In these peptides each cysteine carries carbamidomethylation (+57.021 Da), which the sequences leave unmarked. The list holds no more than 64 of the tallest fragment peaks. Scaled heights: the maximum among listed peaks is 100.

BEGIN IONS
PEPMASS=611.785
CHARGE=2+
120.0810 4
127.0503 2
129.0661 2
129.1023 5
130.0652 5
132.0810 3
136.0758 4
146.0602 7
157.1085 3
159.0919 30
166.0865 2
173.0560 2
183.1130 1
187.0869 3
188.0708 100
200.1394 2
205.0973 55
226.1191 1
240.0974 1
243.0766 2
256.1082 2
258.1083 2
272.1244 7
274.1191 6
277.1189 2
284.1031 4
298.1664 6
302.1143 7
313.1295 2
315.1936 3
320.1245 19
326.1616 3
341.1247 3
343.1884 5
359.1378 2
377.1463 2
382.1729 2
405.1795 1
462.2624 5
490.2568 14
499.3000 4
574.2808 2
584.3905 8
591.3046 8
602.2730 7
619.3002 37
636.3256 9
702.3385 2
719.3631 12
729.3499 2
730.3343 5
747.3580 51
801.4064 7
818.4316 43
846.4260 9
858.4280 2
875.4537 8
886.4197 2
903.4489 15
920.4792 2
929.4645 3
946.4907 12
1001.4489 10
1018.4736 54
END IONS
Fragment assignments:
205.10	y1 +W
320.12	y2 +D
377.15	y3 +G
343.19	b2 +RW
490.26	b3 +F
619.30	b4 +E
747.36	b5 +Q
846.43	b6 +V
903.45	b7 +G
1018.47	b8 +D
187.09	y1-H2O
302.11	y2-H2O
359.14	y3-H2O
326.16	b2-NH3
602.27	b4-NH3
729.35	b5-H2O
730.33	b5-NH3
886.42	b7-NH3
1001.45	b8-NH3
315.19	a2
462.26	a3
591.30	a4
719.36	a5
818.43	a6
875.45	a7
173.06	internal GD
240.10	internal EQ-H2O
258.11	internal EQ
272.12	internal VGD
277.12	internal FE
405.18	internal FEQ
120.08	imm. F
159.09	imm. W
Potential peptides:
  RWFEQVGDW (prob. 0.99)
Molecular formula: C58H75N15O15; Monoisotopic mass: 1221.5567 Da; Cleavages seen: 7 of 8; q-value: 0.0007; Source protein: Prostaglandin E synthase 2 (pges-2, Q21925); Location: 221-229; Protein's organism: Caenorhabditis elegans; Measured neutral mass: 1221.555 Da; Residues whose order the peaks leave open: R1-W2

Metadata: Source organism: Caenorhabditis elegans. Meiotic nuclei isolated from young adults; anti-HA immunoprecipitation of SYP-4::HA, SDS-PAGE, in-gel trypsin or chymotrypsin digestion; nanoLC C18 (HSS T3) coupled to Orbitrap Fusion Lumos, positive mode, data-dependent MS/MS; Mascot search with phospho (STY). Experimental condition: strain: syp-4::ha(ie29); gfp::cosa-1(meIs8); genotype: HA-tagged SYP-4, GFP-tagged COSA-1; material: meiotic nuclei from germline; time: young adult (48 hours after L1); medium: peptone-enriched nematode growth medium with E. coli OP50; treatment: bait: anti-HA antibody (SYP-4::HA); extract: anti-HA immunoprecipitation, in-gel digestion. Protease used: chymotrypsin.